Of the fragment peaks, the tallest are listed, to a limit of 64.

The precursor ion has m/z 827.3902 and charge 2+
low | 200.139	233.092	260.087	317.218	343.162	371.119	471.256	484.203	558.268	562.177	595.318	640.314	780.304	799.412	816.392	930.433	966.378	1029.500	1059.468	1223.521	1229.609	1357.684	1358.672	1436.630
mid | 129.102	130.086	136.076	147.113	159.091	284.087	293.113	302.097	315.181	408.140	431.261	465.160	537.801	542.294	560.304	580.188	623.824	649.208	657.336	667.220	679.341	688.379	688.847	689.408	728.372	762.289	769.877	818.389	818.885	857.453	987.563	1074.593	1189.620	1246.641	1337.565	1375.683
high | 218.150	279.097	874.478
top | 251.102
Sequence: DYEGDSIWKENVAK
Confidence: 0.99
Competing matches: none
Modified residues: none
Calculated monoisotopic mass: 1652.7682 Da
Precursor error: -1.4 ppm
Backbone bonds with an ion: 13 of 13
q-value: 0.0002
Source protein: Putative lipoprotein (PBR_1964, D8DWD4)
Position in protein: 27-40
Measured neutral mass: 1652.766 Da
Annotation:
| m/z | ion |
|---|---|
| 129.102 | y1-H2O |
| 130.086 | y1-NH3 |
| 136.076 | Y immonium |
| 147.113 | y1 |
| 159.091 | W immonium |
| 200.139 | y2-H2O |
| 218.150 | y2 |
| 251.102 | a2 |
| 260.087 | internal GDS |
| 279.097 | b2 |
| 284.087 | internal EGD-H2O |
| 293.113 | internal YE |
| 302.097 | internal EGD |
| 315.181 | internal WK |
| 317.218 | y3 |
| 343.162 | internal ENV |
| 408.140 | b3 |
| 431.261 | y4 |
| 465.160 | b4 |
| 471.256 | internal KENV |
| 537.801 | y9^2 |
| 542.294 | y5-H2O |
| 558.268 | internal WKEN |
| 560.304 | y5 |
| 562.177 | b5-H2O |
| 580.188 | b5 |
| 595.318 | y10^2 |
| 623.824 | y11^2 |
| 649.208 | b6-H2O |
| 667.220 | b6 |
| 679.341 | y12-H2O^2 |
| 762.289 | b7-H2O |
| 769.877 | y13^2 |
| 780.304 | b7 |
| 818.389 | p-H2O^2 |
| 818.885 | p-NH3^2 |
| 857.453 | y7-NH3 |
| 874.478 | y7 |
| 966.378 | b8 |
| 987.563 | y8 |
| 1074.593 | y9 |
| 1189.620 | y10 |
| 1223.521 | b10 |
| 1229.609 | y11-NH3 |
| 1246.641 | y11 |
| 1337.565 | b11 |
| 1357.684 | y12-H2O |
| 1375.683 | y12 |
| 1436.630 | b12 |

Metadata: Sample: Segatella baroniae B14. Recorded for this sample: strain: B14; material: cells; medium: M2-B. Enzyme: trypsin. Note that the data were acquired on Q Exactive HF with HCD fragmentation.